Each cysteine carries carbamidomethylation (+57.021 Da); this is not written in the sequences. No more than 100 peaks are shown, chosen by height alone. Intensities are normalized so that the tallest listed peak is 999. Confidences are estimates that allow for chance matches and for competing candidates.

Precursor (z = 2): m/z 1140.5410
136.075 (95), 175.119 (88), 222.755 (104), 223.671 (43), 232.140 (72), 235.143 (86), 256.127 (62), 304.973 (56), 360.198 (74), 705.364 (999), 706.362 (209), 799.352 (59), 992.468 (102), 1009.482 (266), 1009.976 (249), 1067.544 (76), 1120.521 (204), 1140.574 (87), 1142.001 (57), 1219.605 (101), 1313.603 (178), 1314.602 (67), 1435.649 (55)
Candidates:
1) YVPGTSGPSNTVQTADPFTGAGR 0.90
Modifications: none
Molecular formula: C98H150N28O35
Error: -6.3 ppm
Intensity explained: 77%
Cleavages seen: 8 of 22
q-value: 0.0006
Protein match: Phospholipase A-2-activating protein (Plaa, P27612)
Peak assignments:
ion	m/z
imm Y	136.08
y1	175.12
y2	232.14
a2	235.14
int. PGT	256.13
b3	360.20
y7	705.36
y7 13C	706.36
y10	992.47
y21^2	1009.48
y21^2 13C	1009.98
y11	1120.52
y12	1219.61

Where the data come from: Species: Mus musculus. The peptides result from digestion with trypsin. Peptides were fragmented with HCD and the spectra were recorded on Q Exactive HF.